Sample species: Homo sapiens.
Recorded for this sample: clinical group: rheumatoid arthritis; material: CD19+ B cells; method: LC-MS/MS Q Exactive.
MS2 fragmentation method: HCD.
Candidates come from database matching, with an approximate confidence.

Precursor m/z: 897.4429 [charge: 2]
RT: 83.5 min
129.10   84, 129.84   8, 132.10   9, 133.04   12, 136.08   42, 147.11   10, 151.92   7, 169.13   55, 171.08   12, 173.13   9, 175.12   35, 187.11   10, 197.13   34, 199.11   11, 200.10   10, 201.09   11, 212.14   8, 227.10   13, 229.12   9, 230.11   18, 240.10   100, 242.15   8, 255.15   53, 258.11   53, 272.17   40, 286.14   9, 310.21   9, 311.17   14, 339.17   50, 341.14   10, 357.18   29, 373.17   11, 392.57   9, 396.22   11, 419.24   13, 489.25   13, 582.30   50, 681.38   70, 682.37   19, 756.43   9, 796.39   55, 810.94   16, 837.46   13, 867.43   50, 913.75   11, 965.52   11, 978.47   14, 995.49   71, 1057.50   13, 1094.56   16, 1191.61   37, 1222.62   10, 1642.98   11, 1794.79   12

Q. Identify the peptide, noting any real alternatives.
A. NNSLSSPVQADVYFPR (0.99)

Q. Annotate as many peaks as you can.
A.
136.08: Imm-Y
169.13: internal PV-CO
175.12: y1
197.13: internal PV
200.10: internal QA
255.15: y2-NH3
272.17: y2
286.14: internal ADV
396.22: internal PVQA
419.24: y3
489.25: y8-H2O++
582.30: y4
681.38: y5
796.39: y6
867.43: y7
978.47: y8-NH3
995.49: y8
1094.56: y9
1191.61: y10

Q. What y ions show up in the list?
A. y1, y2, y3, y4, y5, y6, y7, y8, y9 and y10.

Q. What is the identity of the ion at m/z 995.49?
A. The peak at m/z 995.49 comes from y8, that is, the last 8 residues (QADVYFPR), charge 1+.

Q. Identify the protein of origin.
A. Galectin-related protein (LGALSL, Q3ZCW2), residues 20 to 35.

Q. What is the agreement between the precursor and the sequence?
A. Using the theoretical m/z of 897.4445, one obtains an error of -1.8 ppm.